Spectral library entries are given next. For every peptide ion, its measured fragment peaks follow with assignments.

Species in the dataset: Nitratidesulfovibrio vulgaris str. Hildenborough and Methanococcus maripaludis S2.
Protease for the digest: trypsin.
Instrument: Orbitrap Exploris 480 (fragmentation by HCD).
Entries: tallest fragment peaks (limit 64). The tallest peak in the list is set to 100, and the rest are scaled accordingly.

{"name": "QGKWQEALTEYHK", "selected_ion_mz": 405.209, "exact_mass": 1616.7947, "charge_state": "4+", "mz_array": [557.328, 677.329, 556.827, 129.103, 459.259, 640.380, 130.066, 102.055, 576.281, 372.709, 228.125, 548.288, 110.072, 147.113, 230.133, 447.237, 284.174, 671.357, 234.146, 654.395, 339.167, 362.208, 136.076, 233.133, 500.265, 528.817, 754.470, 483.235, 301.129, 157.134, 753.461, 159.093, 448.247, 120.081, 266.162, 130.087, 541.315, 661.373, 419.245, 611.295, 790.411, 395.711, 104.053, 594.263, 549.305, 400.955, 336.183, 101.071, 396.203, 175.119, 197.130, 283.641, 811.372, 155.082, 169.134, 486.739, 740.347, 659.326, 558.270, 455.246, 397.200, 880.526, 430.178, 401.207], "intensity_array": [100, 49, 48, 48, 35, 29, 25, 23, 23, 23, 23, 20, 20, 20, 19, 18, 18, 16, 13, 13, 12, 11, 11, 11, 11, 11, 11, 11, 10, 10, 10, 10, 9, 9, 9, 9, 9, 8, 8, 8, 8, 7, 7, 7, 7, 7, 7, 7, 7, 7, 6, 6, 6, 6, 6, 6, 6, 6, 6, 5, 5, 5, 5, 5], "ion": ["", "y5", "", "y1-H2O", "", "", "", "immonium E", "y4", "", "", "", "immonium H", "y1", "", "y3", "y2", "", "", "", "y5²⁺", "", "immonium Y", "", "b4", "", "", "b4-NH3", "", "", "", "immonium W", "", "", "y2-H2O", "y1-NH3", "", "", "", "b5-NH3", "y6", "y6²⁺", "", "", "", "parent-NH3⁴⁺", "", "a1", "", "", "", "", "b7-NH3", "", "", "y8-H2O²⁺", "b6-NH3", "y5-H2O", "y4-H2O", "", "", "", "internal-EYH", "parent-NH3⁴⁺+i"]}
Match probability: 0.99

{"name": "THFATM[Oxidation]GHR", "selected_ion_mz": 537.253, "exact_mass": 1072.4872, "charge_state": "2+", "mz_array": [239.115, 771.393, 835.391, 688.323, 386.185, 624.323, 195.088, 175.119, 505.252, 486.730, 222.089, 519.221, 211.120, 110.072, 129.103, 167.094, 520.239, 261.158, 473.287, 454.728, 553.285, 305.182, 617.283, 169.098, 528.762, 528.254, 510.725, 510.242, 166.062, 906.440, 147.113, 489.246, 221.104, 457.221, 424.219, 204.078, 807.371, 249.163, 493.226, 496.251, 285.135, 368.172, 817.383, 529.270, 239.146, 754.380, 391.190, 286.152, 277.157, 678.335, 381.223, 418.194, 818.361, 771.211, 871.398, 307.185, 258.146, 470.236, 478.729, 453.724, 193.107, 287.136, 527.774, 516.238], "intensity_array": [100, 89, 83, 34, 30, 29, 26, 26, 24, 22, 17, 14, 14, 13, 12, 11, 10, 10, 10, 9, 9, 9, 9, 9, 8, 8, 8, 8, 8, 6, 6, 6, 6, 6, 6, 5, 5, 5, 5, 5, 4, 4, 4, 4, 4, 4, 4, 4, 4, 4, 4, 3, 3, 3, 3, 3, 3, 3, 3, 3, 3, 3, 3, 3], "ion": ["b2", "y7-CH4SO", "y7", "y6", "b3", "y6-CH4SO", "internal-GH", "y1", "parent-CH4SO²⁺", "y8²⁺", "", "", "a2", "immonium H", "", "internal-GH-CO", "", "", "", "y8-CH4SO²⁺", "y5-CH4SO", "", "y5", "", "", "parent-H2O²⁺", "", "", "", "", "", "", "b2-H2O", "b4", "", "", "", "", "", "", "internal-HF", "b3-H2O", "y7-H2O", "", "", "", "", "", "", "", "", "y7²⁺", "y7-NH3", "", "", "", "", "", "", "", "", "", "", "y4"]}
Match probability: 0.99

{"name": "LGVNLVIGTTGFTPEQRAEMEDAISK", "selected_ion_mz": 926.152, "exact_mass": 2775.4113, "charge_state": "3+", "mz_array": [1091.039, 1034.493, 1140.567, 384.225, 497.310, 596.379, 480.283, 234.145, 327.204, 1005.982, 955.453, 469.315, 452.288, 129.102, 917.947, 418.267, 904.932, 1092.507, 551.357, 579.354, 483.295, 228.135, 1197.112, 1035.958, 285.156, 1254.121, 1025.487, 568.384, 1082.030, 271.141, 398.240, 147.113, 752.362, 1310.680, 1503.720, 438.271, 1239.654, 709.463, 1567.789, 270.181, 200.140, 1083.005, 918.431, 347.229, 703.414, 186.088, 171.113, 917.459, 784.394, 356.230, 367.197, 802.891, 1108.609, 214.120, 833.931, 1131.567, 803.381, 440.289, 909.418, 613.299, 466.267, 339.206, 610.394, 692.437], "intensity_array": [100, 91, 49, 28, 27, 23, 22, 22, 18, 18, 17, 16, 15, 14, 14, 14, 14, 14, 14, 14, 12, 10, 10, 10, 9, 9, 9, 8, 8, 8, 8, 8, 8, 8, 7, 7, 7, 6, 6, 6, 6, 6, 6, 6, 6, 6, 6, 6, 6, 6, 5, 5, 5, 5, 5, 5, 5, 5, 5, 5, 5, 4, 4, 4], "ion": ["y20²⁺", "y19²⁺", "y21²⁺", "b4", "b5", "b6", "b5-NH3", "y2", "internal-VNL", "y18²⁺", "y17²⁺", "a5", "", "y1-H2O", "", "y4", "y16²⁺", "", "", "b6-NH3", "", "internal-NL", "y22²⁺", "", "", "y23²⁺", "y19-H2O²⁺", "a6", "y20-H2O²⁺", "internal-GVN", "", "y1", "y13²⁺", "", "y13", "", "", "b7", "", "b3", "internal-NL-CO", "", "", "y3", "", "", "b2", "", "", "a4", "b4-NH3", "y14²⁺", "", "internal-VN", "", "", "", "internal-NLVI", "", "", "", "", "", "b7-NH3"]}
Match probability: 0.99

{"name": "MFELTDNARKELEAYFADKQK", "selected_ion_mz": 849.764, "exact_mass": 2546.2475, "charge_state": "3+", "mz_array": [251.122, 1135.089, 1014.019, 408.160, 279.117, 1136.076, 1070.568, 1071.546, 403.268, 104.053, 1208.625, 963.496, 1126.573, 129.103, 736.400, 905.981, 1073.503, 806.087, 899.466, 970.504, 1126.086, 1062.041, 206.101, 843.768, 277.119, 120.081, 757.059, 1073.011, 275.172, 1005.515, 258.145, 589.333, 1201.583, 668.325, 1072.026, 257.162, 147.113, 1073.991, 521.243, 714.377, 1099.545, 998.013, 1015.501, 274.189, 789.392, 998.503, 933.970, 1053.535, 800.408, 1210.087, 518.294, 1053.051, 825.410, 940.968, 789.883, 1212.624, 1061.566, 1202.067, 801.389, 1045.559, 1042.529, 724.866, 1192.580, 824.908], "intensity_array": [100, 68, 58, 51, 50, 44, 44, 29, 24, 24, 22, 20, 20, 20, 19, 18, 16, 16, 14, 14, 13, 13, 13, 12, 12, 11, 11, 11, 10, 10, 10, 10, 9, 8, 8, 8, 8, 8, 8, 8, 7, 7, 7, 6, 6, 6, 6, 6, 6, 6, 6, 5, 5, 5, 5, 5, 5, 5, 5, 5, 5, 5, 5, 5], "ion": ["a2", "y19²⁺", "y17²⁺", "b3", "b2", "", "y18²⁺", "", "y3", "immonium M", "y20²⁺", "y16²⁺", "y19-NH3²⁺", "y1-H2O", "y6", "y15²⁺", "b18²⁺+i", "", "y7", "y8", "y19-H2O²⁺", "y18-NH3²⁺", "", "", "internal-FE", "immonium F", "y19³⁺", "b18²⁺", "y2", "", "y2-NH3", "y5", "", "b11²⁺", "", "y2-H2O", "y1", "", "b4", "", "y9", "", "b17²⁺", "", "b13²⁺", "", "", "", "", "", "y4", "", "b14²⁺+i", "", "", "y10", "", "", "", "", "", "b12²⁺", "b20-NH3²⁺", "b14²⁺"]}
Match probability: 0.99

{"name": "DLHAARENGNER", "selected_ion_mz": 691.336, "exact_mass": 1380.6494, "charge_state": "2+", "mz_array": [633.821, 682.823, 175.120, 517.291, 535.301, 674.344, 568.766, 1207.555, 999.464, 682.332, 366.179, 673.367, 928.428, 625.310, 110.072, 275.173, 577.279, 649.385, 589.273, 661.321, 670.327, 437.218, 631.375, 1179.562, 478.216, 258.144, 793.398, 386.205, 417.197, 1225.557, 404.215, 673.809, 663.343, 545.266, 604.276, 661.809, 129.102, 670.817, 112.087, 718.307, 660.813, 234.145, 257.161, 857.383, 577.771, 647.302, 508.745, 330.164, 651.815, 1078.489, 434.222, 674.801, 547.258, 1226.542, 348.163, 331.219, 418.256, 508.246, 201.122, 304.161, 560.245, 172.840, 652.305, 475.222], "intensity_array": [100, 76, 53, 32, 29, 21, 20, 18, 17, 15, 15, 13, 9, 9, 9, 9, 8, 8, 7, 7, 6, 6, 6, 6, 6, 6, 6, 5, 5, 5, 5, 5, 5, 4, 4, 4, 4, 4, 4, 4, 4, 3, 3, 3, 3, 3, 3, 3, 3, 3, 3, 3, 3, 3, 3, 3, 3, 2, 2, 2, 2, 2, 2, 2], "ion": ["y11²⁺", "parent-NH3²⁺", "y1", "", "", "", "y10-NH3²⁺", "b11", "y9-NH3", "parent-H2O²⁺", "b3", "", "y8-NH3", "y11-NH3²⁺", "immonium H", "", "y10²⁺", "", "y5", "", "", "b4", "", "", "", "", "b7", "", "", "", "", "", "", "", "b11²⁺", "", "", "", "immonium R-NH3", "y6", "", "", "", "y7-NH3", "", "", "y9²⁺", "", "", "b10", "", "", "", "", "b3-H2O", "", "", "b5", "a2", "y2", "", "", "", "y4"]}
Match probability: 0.99